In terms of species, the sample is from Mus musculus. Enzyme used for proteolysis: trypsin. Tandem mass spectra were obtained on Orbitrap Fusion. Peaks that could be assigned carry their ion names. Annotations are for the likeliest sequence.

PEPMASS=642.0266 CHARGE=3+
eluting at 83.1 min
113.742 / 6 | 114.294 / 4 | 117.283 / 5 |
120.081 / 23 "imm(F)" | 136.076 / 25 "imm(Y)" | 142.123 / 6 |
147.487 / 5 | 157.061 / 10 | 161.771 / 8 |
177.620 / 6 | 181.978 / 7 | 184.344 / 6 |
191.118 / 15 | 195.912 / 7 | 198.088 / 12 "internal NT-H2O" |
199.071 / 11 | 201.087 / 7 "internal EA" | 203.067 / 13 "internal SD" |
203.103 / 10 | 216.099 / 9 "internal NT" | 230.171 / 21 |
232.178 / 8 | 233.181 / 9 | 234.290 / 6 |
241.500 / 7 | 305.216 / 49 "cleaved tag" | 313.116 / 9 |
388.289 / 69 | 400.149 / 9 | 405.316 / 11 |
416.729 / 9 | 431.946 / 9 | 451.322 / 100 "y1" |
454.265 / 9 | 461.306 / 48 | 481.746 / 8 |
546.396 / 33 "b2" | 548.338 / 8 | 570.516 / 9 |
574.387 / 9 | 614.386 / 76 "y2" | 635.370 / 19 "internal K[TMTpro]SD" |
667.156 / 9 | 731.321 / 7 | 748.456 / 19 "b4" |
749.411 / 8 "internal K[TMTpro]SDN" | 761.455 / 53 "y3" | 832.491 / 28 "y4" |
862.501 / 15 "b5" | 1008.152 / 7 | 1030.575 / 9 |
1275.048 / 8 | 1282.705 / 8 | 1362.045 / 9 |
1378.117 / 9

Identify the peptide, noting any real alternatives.
LK[TMTpro]SDNTEAFYK[TMTpro] (99%)

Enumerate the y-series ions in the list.
y1, y2, y3 and y4.